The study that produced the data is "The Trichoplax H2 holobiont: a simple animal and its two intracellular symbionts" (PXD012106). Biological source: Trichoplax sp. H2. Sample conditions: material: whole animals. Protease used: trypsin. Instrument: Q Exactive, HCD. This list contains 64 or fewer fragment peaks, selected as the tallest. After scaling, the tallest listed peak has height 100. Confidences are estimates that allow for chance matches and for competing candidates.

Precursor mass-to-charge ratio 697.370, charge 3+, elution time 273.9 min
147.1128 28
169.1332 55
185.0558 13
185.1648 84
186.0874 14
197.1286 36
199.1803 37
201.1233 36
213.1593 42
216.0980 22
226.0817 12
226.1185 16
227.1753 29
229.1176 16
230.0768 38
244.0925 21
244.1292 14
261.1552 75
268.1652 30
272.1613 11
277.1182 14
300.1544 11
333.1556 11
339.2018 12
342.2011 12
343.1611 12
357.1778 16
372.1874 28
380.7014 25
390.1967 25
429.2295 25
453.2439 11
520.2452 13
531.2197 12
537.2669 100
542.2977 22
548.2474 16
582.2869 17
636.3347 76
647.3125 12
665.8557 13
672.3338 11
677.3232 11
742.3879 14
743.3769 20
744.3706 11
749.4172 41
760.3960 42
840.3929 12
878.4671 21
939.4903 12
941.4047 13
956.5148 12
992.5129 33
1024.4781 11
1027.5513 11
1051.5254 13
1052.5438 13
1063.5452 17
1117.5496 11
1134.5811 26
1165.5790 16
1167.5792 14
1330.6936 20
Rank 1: VITNNFAPVAANELVFENK
Confidence in the match: confident, 99%
Molecular formula: C95H148N24O29; Bonds covered: 13 of 18; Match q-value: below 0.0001; Protein: PDZ domain-containing protein (TRIADDRAFT_52081, B3RLQ2); Position in protein: 485-503; Precursor neutral mass: 2089.088 Da
Annotation: 147.1128 (y_1), 169.1332 (PV-CO internal), 185.1648 (a_2), 186.0874 (AN internal), 197.1286 (PV internal), 213.1593 (b_2), 216.0980 (TN internal), 226.0817 (NE-H2O internal), 244.0925 (NE internal), 244.1292 (y_2-NH3), 261.1552 (y_2), 268.1652 (APV internal), 277.1182 (FE internal), 333.1556 (NFA internal), 339.2018 (APVA internal), 342.2011 (ELV internal), 357.1778 (NEL internal), 372.1874 (y_3-H2O), 390.1967 (y_3), 453.2439 (PVAAN internal), 520.2452 (y_4-NH3), 537.2669 (y_4), 542.2977 (b_5), 582.2869 (PVAANE internal), 636.3347 (y_5), 665.8557 (y_12 2+), 672.3338 (b_6-NH3), 742.3879 (b_7-H2O), 743.3769 (b_7-NH3), 749.4172 (y_6), 760.3960 (b_7), 878.4671 (y_7), 939.4903 (y_17 2+), 956.5148 (b_9), 992.5129 (y_8), 1027.5513 (b_10), 1063.5452 (y_9), 1117.5496 (y_10-NH3), 1134.5811 (y_10), 1330.6936 (y_12)